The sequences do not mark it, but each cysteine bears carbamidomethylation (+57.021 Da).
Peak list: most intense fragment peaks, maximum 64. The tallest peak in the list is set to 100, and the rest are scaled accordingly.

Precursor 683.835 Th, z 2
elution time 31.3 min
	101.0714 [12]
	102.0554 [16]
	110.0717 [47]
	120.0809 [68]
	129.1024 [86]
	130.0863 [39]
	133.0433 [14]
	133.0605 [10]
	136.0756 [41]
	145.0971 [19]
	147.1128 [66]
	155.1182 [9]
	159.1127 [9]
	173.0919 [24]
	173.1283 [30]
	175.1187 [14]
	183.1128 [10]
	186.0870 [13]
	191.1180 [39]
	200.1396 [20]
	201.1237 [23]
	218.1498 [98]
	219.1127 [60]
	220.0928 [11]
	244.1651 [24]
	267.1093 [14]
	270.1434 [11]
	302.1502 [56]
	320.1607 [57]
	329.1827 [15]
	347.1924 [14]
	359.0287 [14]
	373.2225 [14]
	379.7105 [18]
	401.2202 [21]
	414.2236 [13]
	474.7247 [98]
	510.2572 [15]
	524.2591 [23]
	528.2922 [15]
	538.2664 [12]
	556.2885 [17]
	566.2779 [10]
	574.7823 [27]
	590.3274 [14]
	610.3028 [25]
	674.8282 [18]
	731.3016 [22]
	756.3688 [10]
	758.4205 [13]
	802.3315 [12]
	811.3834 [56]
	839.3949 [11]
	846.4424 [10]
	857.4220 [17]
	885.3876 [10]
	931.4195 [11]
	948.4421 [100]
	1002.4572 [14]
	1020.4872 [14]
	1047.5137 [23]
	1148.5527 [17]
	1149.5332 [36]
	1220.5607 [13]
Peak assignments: 147.1128 y1 +K | 218.1498 y2 +A | 347.1924 y3 +E | 510.2572 y4 +Y | 811.3834 y7 +EAT | 948.4421 y8 +H | 474.7247 y8^2 | 1047.5137 y9 +V | 524.2591 y9^2 | 1148.5527 y10 +T | 574.7823 y10^2 | 610.3028 y11^2 +A | 219.1127 b2 +FA | 320.1607 b3 +T | 556.2885 b5 +VH | 756.3688 b7 +EA | 857.4220 b8 +T | 1020.4872 b9 +Y | 1220.5607 b11 +EA | 129.1024 y1-H2O | 130.0863 y1-NH3 | 200.1396 y2-H2O | 201.1237 y2-NH3 | 329.1827 y3-H2O | 931.4195 y8-NH3 | 302.1502 b3-H2O | 401.2202 b4-H2O | 191.1180 a2 | 528.2922 a5 | 674.8282 p-H2O^2 | 145.0971 int(AT-CO) | 173.0919 int(AT) | 267.1093 int(HE) | 102.0554 immonium E | 110.0717 immonium H | 120.0809 immonium F | 136.0756 immonium Y
Match: FATVHEATYEAK
ID confidence: 99%
Modifications: none; Chemical formula: C62H91N15O20; Theoretical neutral mass: 1365.6565 Da; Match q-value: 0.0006; Species: Giardia intestinalis

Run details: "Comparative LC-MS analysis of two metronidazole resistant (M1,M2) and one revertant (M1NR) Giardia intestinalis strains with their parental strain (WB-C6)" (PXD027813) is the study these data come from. This one is from Giardia lamblia ATCC 50803. Conditions of this sample: material: trophozoite cells; medium: TYI-S-33; strain: WB-C6; genotype: parental, metronidazole sensitive. Peptides were produced with trypsin as the protease. The spectra come from Q Exactive Plus, and fragmentation was by HCD.